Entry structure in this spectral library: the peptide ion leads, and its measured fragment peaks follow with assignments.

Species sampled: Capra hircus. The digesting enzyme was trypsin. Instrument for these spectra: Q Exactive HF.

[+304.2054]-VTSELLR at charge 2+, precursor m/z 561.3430
102.055 14 E immonium
110.071 31
112.087 11 R-NH3 immonium
136.076 15
139.086 8
141.091 12
143.108 6
145.100 16
146.106 6
147.109 23
153.108 11
156.114 7
158.092 15 y1-NH3
159.104 15
163.111 12
165.118 6
175.119 93 y1
189.088 8
199.180 6
201.182 34
202.182 6
203.184 28
205.190 8
217.083 6
219.191 18
221.194 12
271.177 16 y2-NH3
286.159 6
288.203 10 y2
300.120 7 int TSE-H2O
305.209 16
318.130 9 int TSE
323.220 7
384.260 8 y3-NH3
401.286 26 y3
403.276 11
404.277 27 b1
417.197 6
418.294 6
431.215 9 int TSEL
451.316 11
505.325 6 b2
530.336 10 y4
592.354 9 b3
617.363 22 y5
674.381 8
693.402 7
703.388 8 b4-H2O
718.410 49 y6
720.402 12
721.399 26 b4
773.459 6
799.466 7
817.477 100
834.480 11 b5
901.503 6
903.497 9
957.568 7
961.566 7
973.566 7
975.575 31
978.571 7
979.582 24
981.580 13
Certainty: 99%

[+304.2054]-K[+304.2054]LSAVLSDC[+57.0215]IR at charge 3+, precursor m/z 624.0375
101.071 17
102.056 18
110.071 100
136.076 27
139.087 16
141.092 19
141.103 22
143.108 15
145.101 35
147.109 52
149.116 11
153.108 14
157.097 16
159.104 21
163.111 31
165.118 18
175.119 67 y1
201.182 93
203.185 54
205.191 29
213.087 13
215.141 14
219.192 49
221.195 32
223.202 16
246.127 14
287.135 12
305.208 39
323.220 24
355.262 12
369.257 82 b1 2+
411.802 23
418.294 13
425.800 29 b2 2+
448.235 54 y3
451.317 34
460.310 14 b3-H2O 2+
469.315 31 b3 2+
504.837 36 b4 2+
509.290 13
523.286 39
546.790 12
554.374 18 b5 2+
565.833 12
566.336 17
579.828 14
580.335 25
610.814 15
650.295 24 y5
685.873 17
686.374 21
714.384 11
723.396 14
763.377 41 y6
778.912 18
783.448 16 b9-NH3 2+
826.465 15
862.442 15 y7
933.483 22 y8
1020.513 41 y9
1133.599 38 y10
1134.618 15
1261.677 13
1565.884 12 b9-NH3
Certainty: 99%

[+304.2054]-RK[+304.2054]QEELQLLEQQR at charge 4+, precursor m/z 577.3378
101.071 56 Q immonium
102.055 19 E immonium
110.071 11
112.087 12 R-NH3 immonium
129.066 8
145.100 9
147.109 14
153.109 12
158.092 13 y1-NH3
163.111 10
175.119 48 y1
201.182 23
203.184 13
219.193 20
221.195 10
240.098 10
269.125 9
286.152 17 y2-NH3
303.177 13 y2
323.217 11
362.226 13
363.705 18
374.910 28
384.240 24 b4 3+
414.210 10 y3-NH3
417.591 10
417.923 71
426.923 12
427.255 100 b5 3+
431.236 42 y3
438.794 10 b2-NH3 2+
455.618 30
464.951 30 b6 3+
470.627 33
498.305 37
502.821 11 b3-NH3 2+
507.305 10
507.636 73 b7 3+
530.329 13
542.265 15 y4-H2O
560.278 79 y4
561.270 11
567.343 17 b4-NH3 2+
573.083 13 precursor-NH3 4+
592.340 9
626.380 34
629.354 27
631.865 21 b5-NH3 2+
632.376 10
639.874 13
640.379 88 b5 2+
673.362 79 y5
674.376 19
682.924 28
688.409 10 b6-NH3 2+
696.921 38 b6 2+
705.430 14
746.952 17
760.451 14
760.950 64 b7 2+
786.448 47 y6
794.981 10
897.476 13 y7-NH3
914.482 42
Certainty: 99%